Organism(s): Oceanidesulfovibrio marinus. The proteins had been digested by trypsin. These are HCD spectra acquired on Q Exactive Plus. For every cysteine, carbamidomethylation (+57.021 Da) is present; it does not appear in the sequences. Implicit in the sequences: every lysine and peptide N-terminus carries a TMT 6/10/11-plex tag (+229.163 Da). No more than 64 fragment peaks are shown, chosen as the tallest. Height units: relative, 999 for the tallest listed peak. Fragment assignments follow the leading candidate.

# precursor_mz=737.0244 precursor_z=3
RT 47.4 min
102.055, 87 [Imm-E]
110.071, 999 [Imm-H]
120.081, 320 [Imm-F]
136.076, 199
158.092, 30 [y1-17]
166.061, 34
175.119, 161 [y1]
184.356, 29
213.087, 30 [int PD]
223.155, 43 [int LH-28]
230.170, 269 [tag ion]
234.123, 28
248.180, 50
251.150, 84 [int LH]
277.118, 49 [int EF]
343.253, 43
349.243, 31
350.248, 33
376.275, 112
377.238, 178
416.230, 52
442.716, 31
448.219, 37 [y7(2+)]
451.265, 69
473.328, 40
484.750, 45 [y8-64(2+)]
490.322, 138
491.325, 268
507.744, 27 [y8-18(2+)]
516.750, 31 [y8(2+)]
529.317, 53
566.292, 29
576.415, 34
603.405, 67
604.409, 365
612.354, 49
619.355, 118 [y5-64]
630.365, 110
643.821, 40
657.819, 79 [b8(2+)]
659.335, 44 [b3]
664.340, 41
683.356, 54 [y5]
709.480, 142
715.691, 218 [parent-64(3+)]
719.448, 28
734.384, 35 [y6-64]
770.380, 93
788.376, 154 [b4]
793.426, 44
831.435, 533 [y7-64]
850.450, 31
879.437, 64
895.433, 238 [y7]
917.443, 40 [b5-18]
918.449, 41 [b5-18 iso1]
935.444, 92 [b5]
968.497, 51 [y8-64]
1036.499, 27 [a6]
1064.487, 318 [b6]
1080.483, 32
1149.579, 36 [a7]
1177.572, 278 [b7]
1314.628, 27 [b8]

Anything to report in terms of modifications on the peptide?
Yes. The peptide carries the following: oxidation on M14.

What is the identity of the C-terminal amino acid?
Arginine, i.e. R.

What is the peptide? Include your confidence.
WNEEFELHPDTIFM(ox)R - high

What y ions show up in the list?
y1, y5, y7 and y8.

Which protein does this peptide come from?
Phosphoenolpyruvate synthase (DQK91_06945, A0A6P1ZK04), residues 446 to 460.

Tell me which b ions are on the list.
b3, b4, b5, b6, b7 and b8.